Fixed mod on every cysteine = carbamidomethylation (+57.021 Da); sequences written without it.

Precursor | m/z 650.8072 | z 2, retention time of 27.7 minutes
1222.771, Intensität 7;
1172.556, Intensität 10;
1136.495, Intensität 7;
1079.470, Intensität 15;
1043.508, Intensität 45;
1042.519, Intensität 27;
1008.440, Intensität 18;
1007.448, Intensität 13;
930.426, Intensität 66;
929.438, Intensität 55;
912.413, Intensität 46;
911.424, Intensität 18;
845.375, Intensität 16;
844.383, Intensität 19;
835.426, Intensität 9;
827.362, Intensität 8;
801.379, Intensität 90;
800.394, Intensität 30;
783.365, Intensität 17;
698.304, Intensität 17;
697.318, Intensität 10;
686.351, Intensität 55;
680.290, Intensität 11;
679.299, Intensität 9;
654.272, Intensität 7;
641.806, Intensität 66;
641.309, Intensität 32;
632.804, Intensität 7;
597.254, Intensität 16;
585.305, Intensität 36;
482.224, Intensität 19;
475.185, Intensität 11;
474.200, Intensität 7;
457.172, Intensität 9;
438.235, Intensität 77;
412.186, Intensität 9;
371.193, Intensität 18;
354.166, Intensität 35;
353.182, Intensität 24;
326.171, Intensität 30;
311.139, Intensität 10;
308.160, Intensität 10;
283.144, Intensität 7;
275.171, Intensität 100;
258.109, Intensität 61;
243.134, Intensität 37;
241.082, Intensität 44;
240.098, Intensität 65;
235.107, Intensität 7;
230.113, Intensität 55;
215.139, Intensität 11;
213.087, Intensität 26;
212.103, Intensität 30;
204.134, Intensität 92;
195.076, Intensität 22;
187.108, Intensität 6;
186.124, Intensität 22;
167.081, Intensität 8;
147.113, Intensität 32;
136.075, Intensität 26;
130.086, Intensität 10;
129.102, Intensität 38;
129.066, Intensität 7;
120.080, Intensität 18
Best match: QEIENTFYAGK isolated at M+1
Chance of being right: 60%
Other candidates: QEIEN(+0.98)TFYAGK (confidence 30%)
Protein's organism: Flavobacterium johnsoniae
Observed mass: 1299.600 Da (M+1 peak)
Fragment ions for the leading candidate:
- y1, 147.11
- y2, 204.13
- y3, 275.17
- y4, 438.24
- y5, 585.31
- y6, 686.35
- y7, 800.39
- y8, 929.44
- y9, 1042.52
- b2, 258.11
- b3, 371.19
- y1-H2O, 129.10
- y1-NH3, 130.09
- y2-H2O, 186.12
- y2-NH3, 187.11
- y7-NH3, 783.37
- y8-H2O, 911.42
- y8-NH3, 912.41
- b2-H2O, 240.10
- b2-NH3, 241.08
- b3-H2O, 353.18
- b3-NH3, 354.17
- b4-H2O, 482.22
- b5-NH3, 597.25
- b6-H2O, 697.32
- b6-NH3, 698.30
- b7-H2O, 844.38
- b7-NH3, 845.38
- b8-H2O, 1007.45
- b8-NH3, 1008.44
- b9-NH3, 1079.47
- b10-NH3, 1136.50
- a2, 230.11
- precursor-H2O 2+, 641.31
- precursor-NH3 2+, 641.81
- int. AG, 129.07
- int. EI-CO, 215.14
- int. YA, 235.11
- int. EI, 243.13
- int. FY-CO, 283.14
- int. FY, 311.14
- int. TFY, 412.19
- immonium F, 120.08
- immonium Y, 136.08

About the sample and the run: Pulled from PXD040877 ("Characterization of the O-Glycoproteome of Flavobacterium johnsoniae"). Sample origin: Flavobacterium johnsoniae UW101. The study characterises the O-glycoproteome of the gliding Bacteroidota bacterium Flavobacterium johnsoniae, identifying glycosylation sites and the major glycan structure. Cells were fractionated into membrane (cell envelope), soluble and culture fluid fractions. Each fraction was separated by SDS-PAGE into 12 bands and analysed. Enzymatic digestion was performed using trypsin. Instrument used: Orbitrap Fusion Lumos.